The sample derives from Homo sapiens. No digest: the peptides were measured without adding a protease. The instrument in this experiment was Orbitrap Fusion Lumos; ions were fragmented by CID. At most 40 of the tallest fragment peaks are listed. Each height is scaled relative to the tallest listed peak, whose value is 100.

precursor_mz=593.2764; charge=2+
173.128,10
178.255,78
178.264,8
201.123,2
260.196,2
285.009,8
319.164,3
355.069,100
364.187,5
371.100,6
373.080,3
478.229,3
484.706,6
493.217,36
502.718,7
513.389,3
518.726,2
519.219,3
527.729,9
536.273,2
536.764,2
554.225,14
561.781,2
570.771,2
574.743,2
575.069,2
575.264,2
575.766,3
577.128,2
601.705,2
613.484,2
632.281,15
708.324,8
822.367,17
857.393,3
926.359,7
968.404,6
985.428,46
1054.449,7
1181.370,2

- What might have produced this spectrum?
  SIYNGDM[Oxidation]EKI
Conf.: near certain
Other contenders: none in contention

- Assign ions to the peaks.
  a2+ 173.13, b2+ 201.12, y2+ 260.20, b3+ 364.19, b4+ 478.23, y8-NH3++ 484.71, y8++ 493.22, b9-H2O++ 518.73, b9-NH3++ 519.22, b9++ 527.73, y4+ 536.27, y6+ 708.32, y7+ 822.37, b8+ 926.36, y8-NH3+ 968.40, y8+ 985.43, b9+ 1054.45

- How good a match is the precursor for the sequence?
  Taking 593.2764 as the calculated m/z, the error equals -0.1 ppm.

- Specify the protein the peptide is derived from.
  BCL2/adenovirus E1B 19 kDa protein-interacting protein 3 (BNIP3, Q12983), residues 37 to 46.

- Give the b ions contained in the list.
  b2, b3, b4, b8 and b9.

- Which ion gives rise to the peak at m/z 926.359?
  The ion b8+ gives the peak at m/z 926.359; it corresponds to the first 8 residues (SIYNGDME), charge 1+.